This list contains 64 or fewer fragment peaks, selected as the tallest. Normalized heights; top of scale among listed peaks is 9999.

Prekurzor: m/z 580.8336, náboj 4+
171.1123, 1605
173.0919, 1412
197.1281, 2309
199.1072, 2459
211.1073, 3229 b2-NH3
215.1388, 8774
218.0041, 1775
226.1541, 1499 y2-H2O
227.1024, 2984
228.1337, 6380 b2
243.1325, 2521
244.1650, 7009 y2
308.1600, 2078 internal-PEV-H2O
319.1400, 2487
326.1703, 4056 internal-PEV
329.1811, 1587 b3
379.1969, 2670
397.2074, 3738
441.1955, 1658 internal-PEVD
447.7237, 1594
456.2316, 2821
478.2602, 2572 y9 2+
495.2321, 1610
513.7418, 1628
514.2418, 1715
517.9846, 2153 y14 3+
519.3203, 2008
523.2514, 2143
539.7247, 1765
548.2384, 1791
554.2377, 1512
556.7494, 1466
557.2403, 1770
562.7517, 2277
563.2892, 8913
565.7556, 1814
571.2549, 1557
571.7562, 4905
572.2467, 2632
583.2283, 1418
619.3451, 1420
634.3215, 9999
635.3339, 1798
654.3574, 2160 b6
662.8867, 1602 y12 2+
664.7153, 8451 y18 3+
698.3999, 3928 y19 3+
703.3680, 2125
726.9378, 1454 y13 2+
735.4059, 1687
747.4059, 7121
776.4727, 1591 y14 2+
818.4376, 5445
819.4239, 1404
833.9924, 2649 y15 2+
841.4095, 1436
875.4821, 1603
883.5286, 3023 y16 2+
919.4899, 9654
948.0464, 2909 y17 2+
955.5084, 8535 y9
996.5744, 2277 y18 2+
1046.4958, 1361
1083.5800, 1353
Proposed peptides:
1. VQTPEVDVKLKKPDVDITAPK: 99%
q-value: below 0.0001; Protein's organism: Mus musculus; Neutral mass: 2319.305 Da; Order not fixed by the main ion series: V1-Q2, L10-K12, P13-A19, P20-K21
Looks chimeric with: EITALAPSTMK [z=2] - 243.1325 [b2] | 634.3215 [y6] | 747.4059 [y7] | 818.4376 [y8] | 919.4899 [y9]

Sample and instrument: The sample was prepared from Mus musculus. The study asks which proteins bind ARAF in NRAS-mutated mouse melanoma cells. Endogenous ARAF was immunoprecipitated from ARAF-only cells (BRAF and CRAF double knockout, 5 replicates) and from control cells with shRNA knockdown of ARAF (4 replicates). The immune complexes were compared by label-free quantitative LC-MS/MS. Sample conditions: strain: NRAS-mutated mouse melanoma cells; material: cultured melanoma cells; medium: HAM F-12 with 10% fetal bovine serum; extract: anti-ARAF immunoprecipitation, on-bead tryptic digest. Cleaved with trypsin. Acquired on Q Exactive HF-X with HCD.